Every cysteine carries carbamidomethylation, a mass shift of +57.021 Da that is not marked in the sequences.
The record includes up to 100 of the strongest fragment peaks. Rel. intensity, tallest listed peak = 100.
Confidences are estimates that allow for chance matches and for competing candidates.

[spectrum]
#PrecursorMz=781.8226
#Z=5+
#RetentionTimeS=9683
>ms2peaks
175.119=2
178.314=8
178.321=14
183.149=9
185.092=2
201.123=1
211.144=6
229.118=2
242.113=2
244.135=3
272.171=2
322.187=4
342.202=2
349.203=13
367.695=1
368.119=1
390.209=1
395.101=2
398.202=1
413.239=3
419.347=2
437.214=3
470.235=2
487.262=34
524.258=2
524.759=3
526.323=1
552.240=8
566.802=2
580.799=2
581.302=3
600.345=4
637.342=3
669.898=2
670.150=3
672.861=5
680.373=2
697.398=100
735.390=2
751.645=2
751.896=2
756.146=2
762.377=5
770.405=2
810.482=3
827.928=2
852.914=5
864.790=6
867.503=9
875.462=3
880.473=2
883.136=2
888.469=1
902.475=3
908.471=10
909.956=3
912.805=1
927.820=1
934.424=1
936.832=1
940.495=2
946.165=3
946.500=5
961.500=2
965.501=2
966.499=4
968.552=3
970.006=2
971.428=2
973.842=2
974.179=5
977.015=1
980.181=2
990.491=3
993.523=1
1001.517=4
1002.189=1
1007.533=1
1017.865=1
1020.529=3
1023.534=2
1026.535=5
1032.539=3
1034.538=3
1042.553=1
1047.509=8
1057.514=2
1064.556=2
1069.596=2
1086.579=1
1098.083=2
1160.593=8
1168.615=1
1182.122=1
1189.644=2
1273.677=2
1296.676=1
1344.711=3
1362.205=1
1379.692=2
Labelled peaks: y1 +R at 175.119, y3 +SQ at 390.209, y4 +P at 487.262, y4 2+ at 244.135, y5 +L at 600.345, y6 +P at 697.398, y6 2+ at 349.203, y7 +L at 810.482, y8 +G at 867.503, y9 +T at 968.552, y10 +T at 1069.596, b3 +ALH at 322.187, b4 +D at 437.214, b5 +D at 552.240, b7 +PL at 762.377, b8 +L at 875.462, b9 +D at 990.491, b10 +G at 1047.509, b10 2+ at 524.258, b11 +L at 1160.593, b11 2+ at 580.799, b12 +L at 1273.677, b12 2+ at 637.342, b13 +A at 1344.711, b13 2+ at 672.861, b18 2+ at 970.006, b20 2+ +QK at 1098.083, b22 2+ +PA at 1182.122, b25 2+ +SAA at 1296.676, b25 3+ at 864.790, b26 2+ +M at 1362.205, b26 3+ at 908.471, b27 3+ +L at 946.165, b30 3+ +TTG at 1032.539, y4-NH3 at 470.235, y6-NH3 at 680.373, int(PL-CO) at 183.149, int(PS) at 185.092, int(LD-CO) at 201.123, int(PL) at 211.144, int(LD) at 229.118, int(LLD) at 342.202, int(HDD) at 368.119, int(PASAA) at 398.202, b10 2+ iso1 at 524.759, b11 2+ iso1 at 581.302, b27 3+ iso1 at 946.500
Best hit: ALHDDPLLDGLLALCALHQKPASAAMLTTGLPLPSQR - 99%
Modifications: only the fixed ones; Precursor mass error: +1.6 ppm; Matched intensity: 70%; Cleavages seen: 24 of 36; Measured neutral mass: 3904.077 Da; Order taken from the database: A1-H3, P6-L7, L14-H18, Q19-K20, P21-A22, S23-A25, S35-Q36

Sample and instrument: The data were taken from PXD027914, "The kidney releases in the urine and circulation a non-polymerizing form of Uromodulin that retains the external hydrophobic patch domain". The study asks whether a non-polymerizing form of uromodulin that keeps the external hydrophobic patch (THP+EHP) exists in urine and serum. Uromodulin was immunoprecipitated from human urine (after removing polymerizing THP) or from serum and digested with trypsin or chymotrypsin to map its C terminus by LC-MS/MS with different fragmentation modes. Sample conditions: organism: Homo sapiens; method: Orbitrap Fusion Lumos, trypsin digest, EThcD. Digestion protease: trypsin. The data were collected using HCD fragmentation.